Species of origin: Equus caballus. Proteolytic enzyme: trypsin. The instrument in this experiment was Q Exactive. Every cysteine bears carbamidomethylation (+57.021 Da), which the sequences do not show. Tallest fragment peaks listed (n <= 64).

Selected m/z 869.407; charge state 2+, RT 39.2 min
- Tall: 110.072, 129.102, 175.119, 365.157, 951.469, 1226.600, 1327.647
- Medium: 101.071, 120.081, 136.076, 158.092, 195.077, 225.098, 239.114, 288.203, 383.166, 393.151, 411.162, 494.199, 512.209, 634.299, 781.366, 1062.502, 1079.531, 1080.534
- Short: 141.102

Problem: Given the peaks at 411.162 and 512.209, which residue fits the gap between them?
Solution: The interval measures 101.047 and matches threonine (T), residue mass 101.048.

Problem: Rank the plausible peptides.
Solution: EGSHTFQGLFGCELR (confidence 0.99)

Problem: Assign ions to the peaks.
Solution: 110.072 [immonium H] | 175.119 [y1] | 1226.600 [y10] | 1327.647 [y11] | 951.469 [y8] | 288.203 [y2] | 494.199 [b5-H2O] | 393.151 [b4-H2O] | 120.081 [immonium F] | 1080.534 [y9 13C] | 1079.531 [y9] | 781.366 [y6] | 383.166 [a4] | 634.299 [y5] | 512.209 [b5] | 225.098 [int(SH)] | 239.114 [int(HT)] | 101.071 [immonium Q] | 411.162 [b4] | 158.092 [y1-NH3] | 1062.502 [y9-NH3]

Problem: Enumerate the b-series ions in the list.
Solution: b4 and b5.